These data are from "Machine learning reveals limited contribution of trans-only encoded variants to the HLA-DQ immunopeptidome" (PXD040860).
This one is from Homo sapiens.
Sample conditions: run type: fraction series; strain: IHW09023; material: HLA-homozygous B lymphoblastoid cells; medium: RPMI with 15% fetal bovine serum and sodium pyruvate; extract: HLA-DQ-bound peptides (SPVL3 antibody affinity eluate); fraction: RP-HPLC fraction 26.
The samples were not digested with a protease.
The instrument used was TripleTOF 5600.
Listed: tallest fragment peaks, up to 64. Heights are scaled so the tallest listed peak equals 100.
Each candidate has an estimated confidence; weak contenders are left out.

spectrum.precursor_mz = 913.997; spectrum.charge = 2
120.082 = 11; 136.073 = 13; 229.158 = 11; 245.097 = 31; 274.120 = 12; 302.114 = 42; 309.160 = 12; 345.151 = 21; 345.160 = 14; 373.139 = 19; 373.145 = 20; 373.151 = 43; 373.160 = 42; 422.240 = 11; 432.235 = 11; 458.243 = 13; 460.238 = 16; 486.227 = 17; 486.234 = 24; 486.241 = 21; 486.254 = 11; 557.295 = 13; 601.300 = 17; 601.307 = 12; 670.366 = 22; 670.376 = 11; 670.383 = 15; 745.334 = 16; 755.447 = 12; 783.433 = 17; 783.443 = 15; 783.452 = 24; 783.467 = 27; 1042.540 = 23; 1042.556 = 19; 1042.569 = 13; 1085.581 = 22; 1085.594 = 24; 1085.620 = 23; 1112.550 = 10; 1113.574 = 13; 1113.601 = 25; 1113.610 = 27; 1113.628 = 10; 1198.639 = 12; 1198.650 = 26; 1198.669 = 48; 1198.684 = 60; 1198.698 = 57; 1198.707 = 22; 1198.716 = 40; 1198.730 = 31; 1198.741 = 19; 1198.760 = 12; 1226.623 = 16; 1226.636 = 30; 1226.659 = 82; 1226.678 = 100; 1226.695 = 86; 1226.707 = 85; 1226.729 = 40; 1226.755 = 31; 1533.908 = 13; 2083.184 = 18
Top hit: RMATPLLMQALPM[Oxidation]GALP (prob. 90%)
Chemical formula: C80H139N21O21S3; Calculated mass: 1825.9617 Da; Intensity explained: 21%; Bonds covered: 8 of 16; From protein: HLA class II histocompatibility antigen gamma chain (CD74, P04233); Position in protein: 108-124; Organism: Homo sapiens; Measured neutral mass: 1825.979 Da; Order taken from the database: R1-T4, M8-Q9, P12-A15, L16-P17
Ions assigned: 1226.678 b11, 1198.684 a11, 1113.601 b10, 783.452 b7, 1085.594 a10, 670.366 b6, 1042.556 b9, 601.300 y6, 460.238 b4, 557.295 b5, 432.235 a4, 229.158 y2